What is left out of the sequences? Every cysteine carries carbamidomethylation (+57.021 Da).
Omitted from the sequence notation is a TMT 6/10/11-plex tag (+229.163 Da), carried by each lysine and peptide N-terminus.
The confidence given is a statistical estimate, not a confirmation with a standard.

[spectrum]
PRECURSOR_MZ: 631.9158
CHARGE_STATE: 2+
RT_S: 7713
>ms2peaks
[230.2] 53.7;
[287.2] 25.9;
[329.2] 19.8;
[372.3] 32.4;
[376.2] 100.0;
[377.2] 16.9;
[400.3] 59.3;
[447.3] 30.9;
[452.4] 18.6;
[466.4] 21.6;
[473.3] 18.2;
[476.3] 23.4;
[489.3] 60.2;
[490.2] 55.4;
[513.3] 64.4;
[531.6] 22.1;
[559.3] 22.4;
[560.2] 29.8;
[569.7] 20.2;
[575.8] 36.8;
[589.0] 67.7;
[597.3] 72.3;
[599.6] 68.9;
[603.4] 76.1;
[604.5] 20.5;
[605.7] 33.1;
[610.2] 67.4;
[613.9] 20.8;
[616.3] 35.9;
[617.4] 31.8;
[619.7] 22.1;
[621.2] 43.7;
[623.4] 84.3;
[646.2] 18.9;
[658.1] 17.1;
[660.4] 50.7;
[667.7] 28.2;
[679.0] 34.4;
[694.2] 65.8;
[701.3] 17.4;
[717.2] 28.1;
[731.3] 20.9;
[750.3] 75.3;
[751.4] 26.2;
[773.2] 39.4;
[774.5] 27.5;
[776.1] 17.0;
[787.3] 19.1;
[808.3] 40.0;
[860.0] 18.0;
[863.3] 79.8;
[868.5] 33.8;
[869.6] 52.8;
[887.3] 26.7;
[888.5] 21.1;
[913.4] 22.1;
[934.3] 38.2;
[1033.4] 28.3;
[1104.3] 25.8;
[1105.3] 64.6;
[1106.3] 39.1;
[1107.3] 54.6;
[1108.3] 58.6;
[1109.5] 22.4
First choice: GILFLNK (confidence 80%) or GLLFINK (confidence 15%)
The I/L forms fit the peaks equally well.
Neutral mass: 1261.817 Da
Explained peaks (best match): 287.2 (b1), 372.3 (a2), 376.2 (y1), 377.2 (y1 M+1), 400.3 (b2), 473.3 (y2-NH3), 513.3 (b3), 603.4 (y3), 604.5 (y3 M+1), 660.4 (b4), 750.3 (y4), 751.4 (y4 M+1), 863.3 (y5)

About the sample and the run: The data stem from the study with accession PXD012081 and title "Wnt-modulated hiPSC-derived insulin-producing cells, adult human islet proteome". The specimen is from Homo sapiens. The sample: run type: fraction series; material: hiPSC-derived pancreatic endocrine cells and adult pancreatic islets (mixed in TMT pool); extract: basic pH reversed-phase peptide fraction. Digestion enzyme: trypsin. The measurements used Orbitrap Fusion as the mass spectrometer and CID for fragmentation. The fragment scans are low resolution (about ±0.5 m/z).